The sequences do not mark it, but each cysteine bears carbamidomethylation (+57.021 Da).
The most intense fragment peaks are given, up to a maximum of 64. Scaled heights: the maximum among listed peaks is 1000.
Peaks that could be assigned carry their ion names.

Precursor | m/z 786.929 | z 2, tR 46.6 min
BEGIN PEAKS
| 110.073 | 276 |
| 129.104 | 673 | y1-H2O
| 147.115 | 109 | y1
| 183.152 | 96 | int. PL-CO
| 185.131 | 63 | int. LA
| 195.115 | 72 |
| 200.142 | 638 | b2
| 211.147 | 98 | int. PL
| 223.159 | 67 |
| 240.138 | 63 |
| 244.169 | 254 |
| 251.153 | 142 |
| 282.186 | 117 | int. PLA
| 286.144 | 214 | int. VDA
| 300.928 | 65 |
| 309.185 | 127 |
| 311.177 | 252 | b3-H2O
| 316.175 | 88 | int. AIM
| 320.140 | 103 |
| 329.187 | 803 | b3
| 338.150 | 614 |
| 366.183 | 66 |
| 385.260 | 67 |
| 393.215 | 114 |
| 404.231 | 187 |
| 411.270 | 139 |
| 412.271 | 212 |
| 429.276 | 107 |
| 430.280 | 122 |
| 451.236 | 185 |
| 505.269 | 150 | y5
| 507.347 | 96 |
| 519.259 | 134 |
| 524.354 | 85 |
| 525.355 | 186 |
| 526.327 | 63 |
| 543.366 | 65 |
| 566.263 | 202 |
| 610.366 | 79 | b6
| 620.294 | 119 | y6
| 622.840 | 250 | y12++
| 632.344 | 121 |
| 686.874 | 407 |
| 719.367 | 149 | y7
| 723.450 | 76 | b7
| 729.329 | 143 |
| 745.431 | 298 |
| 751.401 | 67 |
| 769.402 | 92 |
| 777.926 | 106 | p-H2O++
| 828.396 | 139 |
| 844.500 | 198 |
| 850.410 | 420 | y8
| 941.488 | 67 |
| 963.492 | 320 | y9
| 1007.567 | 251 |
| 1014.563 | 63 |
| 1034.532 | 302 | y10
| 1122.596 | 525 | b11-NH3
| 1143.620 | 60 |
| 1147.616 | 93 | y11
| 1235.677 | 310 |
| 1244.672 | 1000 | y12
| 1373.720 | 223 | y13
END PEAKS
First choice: AKEPLAIMVDATGEK (prob. 99%)
Mods: none
Chemical formula: C68H117N17O23S
Backbone bonds with an ion: 10 of 14
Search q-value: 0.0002
Observed mass: 1571.843 Da
Looks chimeric with: AEHLDYVLIDTAGR/2 at m/z 786.92, with b3 338.150, y4 404.231, b4 451.236, y5 519.259, b5 566.263, y6 632.344, b6 729.329, y7 745.431, b7 828.396, y8 844.500, b8 941.488, y9 1007.567, y11 1235.677

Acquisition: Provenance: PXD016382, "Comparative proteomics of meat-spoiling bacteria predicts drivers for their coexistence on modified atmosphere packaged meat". Conditions of this sample: material: bacterial cells; medium: meat simulation medium; time: exponential growth phase. Proteolysis: trypsin. Fragment spectra were generated by HCD and measured on Q Exactive HF-X.